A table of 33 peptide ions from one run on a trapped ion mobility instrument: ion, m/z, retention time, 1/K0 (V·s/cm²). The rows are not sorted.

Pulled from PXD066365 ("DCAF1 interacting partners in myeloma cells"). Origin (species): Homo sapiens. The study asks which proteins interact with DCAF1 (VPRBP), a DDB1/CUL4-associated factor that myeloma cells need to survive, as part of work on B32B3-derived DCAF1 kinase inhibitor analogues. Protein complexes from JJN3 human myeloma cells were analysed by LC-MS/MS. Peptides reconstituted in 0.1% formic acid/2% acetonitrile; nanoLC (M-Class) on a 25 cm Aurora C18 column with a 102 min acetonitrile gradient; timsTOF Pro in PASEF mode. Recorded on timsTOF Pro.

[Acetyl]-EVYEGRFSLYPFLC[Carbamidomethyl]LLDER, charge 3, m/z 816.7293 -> 1/K0 0.933, RT 89.6 min
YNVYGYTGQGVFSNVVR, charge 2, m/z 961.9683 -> 1/K0 1.146, RT 90.5 min
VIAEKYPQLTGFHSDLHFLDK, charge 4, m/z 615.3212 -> 1/K0 0.851, RT 86.6 min
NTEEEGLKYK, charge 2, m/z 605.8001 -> 1/K0 0.915, RT 17.2 min
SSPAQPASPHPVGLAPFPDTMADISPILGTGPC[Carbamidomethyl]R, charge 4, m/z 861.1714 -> 1/K0 0.934, RT 94.7 min
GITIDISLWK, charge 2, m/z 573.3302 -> 1/K0 0.886, RT 99.0 min
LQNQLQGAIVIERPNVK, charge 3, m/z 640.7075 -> 1/K0 0.921, RT 69.3 min
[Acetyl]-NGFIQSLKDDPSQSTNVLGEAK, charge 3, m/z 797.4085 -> 1/K0 0.962, RT 93.0 min
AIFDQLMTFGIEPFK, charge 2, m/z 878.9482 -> 1/K0 1.118, RT 113.5 min
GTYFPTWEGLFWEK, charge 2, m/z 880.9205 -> 1/K0 1.094, RT 109.3 min
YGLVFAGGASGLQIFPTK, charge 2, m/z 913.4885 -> 1/K0 1.132, RT 103.9 min
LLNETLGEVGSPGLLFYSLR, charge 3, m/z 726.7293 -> 1/K0 1.029, RT 109.6 min
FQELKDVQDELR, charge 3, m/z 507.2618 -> 1/K0 0.841, RT 67.8 min
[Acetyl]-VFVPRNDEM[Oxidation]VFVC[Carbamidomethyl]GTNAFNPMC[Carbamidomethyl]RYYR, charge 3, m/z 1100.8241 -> 1/K0 1.070, RT 98.4 min
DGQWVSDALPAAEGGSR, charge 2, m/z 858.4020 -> 1/K0 1.058, RT 76.6 min
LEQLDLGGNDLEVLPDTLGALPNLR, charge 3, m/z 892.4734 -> 1/K0 1.110, RT 111.2 min
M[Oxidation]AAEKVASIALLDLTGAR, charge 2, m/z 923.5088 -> 1/K0 1.171, RT 108.0 min
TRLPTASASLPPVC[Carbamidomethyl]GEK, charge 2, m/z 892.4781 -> 1/K0 1.113, RT 72.7 min
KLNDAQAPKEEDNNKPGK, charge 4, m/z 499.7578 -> 1/K0 0.790, RT 11.4 min
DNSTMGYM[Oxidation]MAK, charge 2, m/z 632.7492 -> 1/K0 0.907, RT 46.3 min
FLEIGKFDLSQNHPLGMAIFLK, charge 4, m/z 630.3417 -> 1/K0 0.950, RT 105.7 min
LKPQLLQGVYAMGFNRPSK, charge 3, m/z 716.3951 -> 1/K0 0.980, RT 82.5 min
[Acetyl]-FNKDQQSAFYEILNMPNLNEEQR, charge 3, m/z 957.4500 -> 1/K0 1.012, RT 106.6 min
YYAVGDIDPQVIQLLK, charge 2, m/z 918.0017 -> 1/K0 1.143, RT 104.7 min
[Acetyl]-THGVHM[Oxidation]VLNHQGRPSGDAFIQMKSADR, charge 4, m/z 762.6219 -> 1/K0 0.986, RT 110.1 min
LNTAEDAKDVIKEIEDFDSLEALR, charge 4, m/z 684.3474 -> 1/K0 0.876, RT 109.2 min
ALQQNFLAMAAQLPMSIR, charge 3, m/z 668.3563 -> 1/K0 0.946, RT 110.1 min
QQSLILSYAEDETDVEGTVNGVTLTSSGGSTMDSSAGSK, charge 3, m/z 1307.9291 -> 1/K0 1.245, RT 119.0 min
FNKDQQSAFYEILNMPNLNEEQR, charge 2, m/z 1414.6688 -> 1/K0 1.355, RT 99.2 min
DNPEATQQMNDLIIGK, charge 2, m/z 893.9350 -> 1/K0 1.092, RT 80.0 min
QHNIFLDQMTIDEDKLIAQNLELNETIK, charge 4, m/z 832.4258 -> 1/K0 1.034, RT 106.7 min
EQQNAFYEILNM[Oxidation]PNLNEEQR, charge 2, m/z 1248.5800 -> 1/K0 1.296, RT 95.2 min
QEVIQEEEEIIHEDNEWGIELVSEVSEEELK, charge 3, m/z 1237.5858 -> 1/K0 1.150, RT 115.4 min